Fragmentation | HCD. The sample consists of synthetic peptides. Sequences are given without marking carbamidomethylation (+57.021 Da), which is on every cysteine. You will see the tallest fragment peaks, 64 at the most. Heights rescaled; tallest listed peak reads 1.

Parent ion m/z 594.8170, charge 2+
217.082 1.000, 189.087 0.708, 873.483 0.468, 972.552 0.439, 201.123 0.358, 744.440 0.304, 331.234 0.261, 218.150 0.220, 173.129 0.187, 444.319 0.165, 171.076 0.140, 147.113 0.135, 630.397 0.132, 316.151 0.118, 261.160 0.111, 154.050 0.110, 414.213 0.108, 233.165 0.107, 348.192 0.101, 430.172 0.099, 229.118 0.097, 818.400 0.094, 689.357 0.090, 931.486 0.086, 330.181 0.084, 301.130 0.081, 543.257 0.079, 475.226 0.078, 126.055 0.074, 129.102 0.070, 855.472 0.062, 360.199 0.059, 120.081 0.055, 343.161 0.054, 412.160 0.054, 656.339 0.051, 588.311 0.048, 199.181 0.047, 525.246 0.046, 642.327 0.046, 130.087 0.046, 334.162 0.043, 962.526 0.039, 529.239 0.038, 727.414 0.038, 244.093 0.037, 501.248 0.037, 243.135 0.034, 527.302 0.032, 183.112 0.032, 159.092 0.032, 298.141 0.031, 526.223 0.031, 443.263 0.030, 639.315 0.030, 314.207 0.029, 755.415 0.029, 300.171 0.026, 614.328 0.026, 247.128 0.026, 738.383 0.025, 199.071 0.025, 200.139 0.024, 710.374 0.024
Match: SEVENWLLAK
ID confidence: very high
Next best: none found
Modified residues: none
Chemical formula: C54H85N13O17
Theoretical neutral mass: 1187.6186 Da
Mass error: +0.7 ppm
Cleavages seen: 8 of 9
Order not shown by the fragments: S1-E2
Interpreted peaks: y1-H2O 129.102 | y1-NH3 130.087 | y1 147.113 | immonium W 159.092 | a2 189.087 | b2-H2O 199.071 | y2-H2O 200.139 | y2-NH3 201.123 | b2 217.082 | y2 218.150 | internal-EV 229.118 | internal-EN 244.093 | b3-H2O 298.141 | internal-WL 300.171 | internal-NW 301.130 | y3-NH3 314.207 | b3 316.151 | y3 331.234 | internal-VEN 343.161 | internal-ENW-H2O 412.160 | internal-NWL 414.213 | internal-ENW 430.172 | y4 444.319 | internal-NWLL 527.302 | internal-VENW 529.239 | internal-ENWL 543.257 | y5 630.397 | y6-NH3 727.414 | y6 744.440 | y7-H2O 855.472 | y7 873.483 | y8 972.552